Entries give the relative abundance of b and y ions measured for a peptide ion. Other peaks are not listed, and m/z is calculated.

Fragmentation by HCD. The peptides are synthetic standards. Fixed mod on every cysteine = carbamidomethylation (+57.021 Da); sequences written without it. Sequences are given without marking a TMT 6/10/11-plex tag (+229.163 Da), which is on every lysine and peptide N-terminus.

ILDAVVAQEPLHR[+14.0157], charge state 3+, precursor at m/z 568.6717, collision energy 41
peak_mz 189.135, rel 31, assignment y1;
peak_mz 268.669, rel 7, assignment y4++;
peak_mz 326.194, rel 11, assignment y2;
peak_mz 343.254, rel 15, assignment b1;
peak_mz 439.278, rel 7, assignment y3;
peak_mz 456.338, rel 9, assignment b2;
peak_mz 536.330, rel 61, assignment y4;
peak_mz 571.365, rel 78, assignment b3;
peak_mz 642.402, rel 100, assignment b4;
peak_mz 665.373, rel 13, assignment y5;
peak_mz 741.471, rel 64, assignment b5;
peak_mz 793.432, rel 11, assignment y6;
peak_mz 840.539, rel 11, assignment b6;
peak_mz 864.469, rel 15, assignment y7;
peak_mz 911.576, rel 3, assignment b7;
peak_mz 963.537, rel 5, assignment y8

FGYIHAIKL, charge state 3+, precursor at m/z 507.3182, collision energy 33
peak_mz 377.239, rel 2, assignment b1;
peak_mz 405.774, rel 33, assignment y5++;
peak_mz 424.237, rel 85, assignment b5++;
peak_mz 434.260, rel 7, assignment b2;
peak_mz 459.755, rel 44, assignment b6++;
peak_mz 489.360, rel 51, assignment y2;
peak_mz 516.297, rel 6, assignment b7++;
peak_mz 597.323, rel 58, assignment b3;
peak_mz 602.444, rel 58, assignment y3;
peak_mz 673.481, rel 76, assignment y4;
peak_mz 710.407, rel 100, assignment b4;
peak_mz 810.540, rel 10, assignment y5;
peak_mz 847.466, rel 2, assignment b5;
peak_mz 918.503, rel 2, assignment b6

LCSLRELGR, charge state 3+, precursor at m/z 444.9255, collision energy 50
peak_mz 173.116, rel 2, assignment y3++;
peak_mz 175.119, rel 88, assignment y1;
peak_mz 232.140, rel 35, assignment y2;
peak_mz 315.688, rel 2, assignment y5++;
peak_mz 343.254, rel 100, assignment b1;
peak_mz 345.224, rel 50, assignment y3;
peak_mz 372.230, rel 1, assignment y6++;
peak_mz 415.746, rel 2, assignment y7++;
peak_mz 430.255, rel 10, assignment b5++;
peak_mz 474.267, rel 36, assignment y4;
peak_mz 495.761, rel 2, assignment y8++;
peak_mz 503.285, rel 68, assignment b2;
peak_mz 590.317, rel 30, assignment b3;
peak_mz 703.401, rel 7, assignment b4

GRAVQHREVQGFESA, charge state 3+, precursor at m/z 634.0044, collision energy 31
peak_mz 177.087, rel 64, assignment y2;
peak_mz 222.150, rel 5, assignment b2++;
peak_mz 306.130, rel 7, assignment y3;
peak_mz 371.232, rel 5, assignment b5++;
peak_mz 582.333, rel 17, assignment b8++;
peak_mz 631.868, rel 10, assignment b9++;
peak_mz 695.897, rel 14, assignment b10++;
peak_mz 724.408, rel 26, assignment b11++;
peak_mz 797.942, rel 43, assignment b12++;
peak_mz 862.463, rel 100, assignment b13++;
peak_mz 905.979, rel 10, assignment b14++